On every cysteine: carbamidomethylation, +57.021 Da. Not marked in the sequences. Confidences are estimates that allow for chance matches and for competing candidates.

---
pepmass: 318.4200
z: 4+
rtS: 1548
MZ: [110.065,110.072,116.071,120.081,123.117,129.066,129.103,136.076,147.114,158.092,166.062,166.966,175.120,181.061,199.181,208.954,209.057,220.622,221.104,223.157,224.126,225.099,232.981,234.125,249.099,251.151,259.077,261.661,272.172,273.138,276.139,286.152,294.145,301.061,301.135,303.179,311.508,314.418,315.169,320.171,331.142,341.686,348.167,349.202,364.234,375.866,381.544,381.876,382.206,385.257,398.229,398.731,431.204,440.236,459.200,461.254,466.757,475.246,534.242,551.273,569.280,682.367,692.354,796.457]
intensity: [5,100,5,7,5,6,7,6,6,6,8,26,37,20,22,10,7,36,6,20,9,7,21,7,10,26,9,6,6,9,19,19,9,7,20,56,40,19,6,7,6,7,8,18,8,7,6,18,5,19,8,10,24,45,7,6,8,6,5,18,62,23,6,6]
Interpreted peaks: 175.120: y1, 303.179: y2, 440.236: y3, 220.622: y3++, 569.280: y4, 682.367: y5, 341.686: y5++, 398.229: y6++, 466.757: y7++, 311.508: y7+++, 349.202: y8+++, 158.092: y1-NH3, 286.152: y2-NH3, 551.273: y4-H2O, 276.139: y4-H2O++, 209.057: b2-NH3, 459.200: b4-NH3, 223.157: internal LH-CO, 251.151: internal LH, 364.234: internal LHL, 110.072: immonium H
Rank 1: [-17.0265]-QNLHLIEHQR
Reliability: probable
Also possible: -
Modifications: cyclisation to pyroglutamate on the N-terminus; Chemical formula: C55H87N19O16; Monoisotopic mass: 1269.6578 Da; Mass error: -5.4 ppm; Cleavages seen: 8 of 9; Source protein: Zinc finger protein 354C (ZNF354C, Q86Y25); Species: Homo sapiens; Stretches of unproven order: Q1-N2

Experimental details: Sample origin: Homo sapiens. The enzyme used for digestion was trypsin. Frag. method: HCD.